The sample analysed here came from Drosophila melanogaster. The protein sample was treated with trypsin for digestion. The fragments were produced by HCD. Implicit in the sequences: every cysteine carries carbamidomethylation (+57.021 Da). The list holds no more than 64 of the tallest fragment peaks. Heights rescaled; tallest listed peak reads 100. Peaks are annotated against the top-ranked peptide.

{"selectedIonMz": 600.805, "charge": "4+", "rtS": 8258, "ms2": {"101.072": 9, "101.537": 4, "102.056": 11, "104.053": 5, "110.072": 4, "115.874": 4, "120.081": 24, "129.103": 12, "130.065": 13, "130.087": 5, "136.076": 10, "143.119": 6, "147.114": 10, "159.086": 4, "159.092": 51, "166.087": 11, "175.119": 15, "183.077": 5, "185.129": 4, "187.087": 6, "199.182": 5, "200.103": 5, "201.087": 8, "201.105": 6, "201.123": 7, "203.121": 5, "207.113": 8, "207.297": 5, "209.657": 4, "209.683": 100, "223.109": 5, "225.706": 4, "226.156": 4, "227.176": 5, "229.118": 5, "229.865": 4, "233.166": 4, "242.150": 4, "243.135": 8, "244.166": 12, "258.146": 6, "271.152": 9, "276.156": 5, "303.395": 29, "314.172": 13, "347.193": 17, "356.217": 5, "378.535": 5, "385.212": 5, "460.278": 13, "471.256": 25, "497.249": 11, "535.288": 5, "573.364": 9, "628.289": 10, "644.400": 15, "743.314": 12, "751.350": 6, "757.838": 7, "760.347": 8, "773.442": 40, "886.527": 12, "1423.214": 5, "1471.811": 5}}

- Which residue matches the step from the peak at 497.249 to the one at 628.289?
  Spacing 131.040 -> methionine (M), residue mass 131.040.

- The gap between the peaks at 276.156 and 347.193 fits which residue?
  Gap 71.037: alanine (A), residue mass 71.037.

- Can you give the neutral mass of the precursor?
  Applying (m/z − 1.00728) × 4 yields 2399.191 Da.

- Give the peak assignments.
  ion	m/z
y(1)	147.114
y(2)	276.156
y(3)	347.193
y(4)	460.278
y(5)	573.364
y(6)	644.400
y(7)	773.442
y(8)	886.527
b(2)	271.152
b(4)	497.249
b(5)	628.289
b(6)	743.314
b(12)++	757.838
y(1)-H2O	129.103
y(1)-NH3	130.087
y(2)-H2O	258.146
IEA internal	314.172
imm(Q)	101.072
imm(E)	102.056
imm(M)	104.053
imm(W)	159.092

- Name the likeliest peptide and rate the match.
  RNPEMDKEAQEWIEAIIAEK
P(correct): 99%

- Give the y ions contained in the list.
  y1, y2, y3, y4, y5, y6, y7 and y8.

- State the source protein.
  Muscle-specific protein 20 (Mp20, P14318), residues 15 to 34.

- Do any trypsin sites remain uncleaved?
  The number of missed sites is 2: after R1 and K7.

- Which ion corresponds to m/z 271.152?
  m/z 271.152 represents b(2), namely the first 2 residues (RN), charge 1+.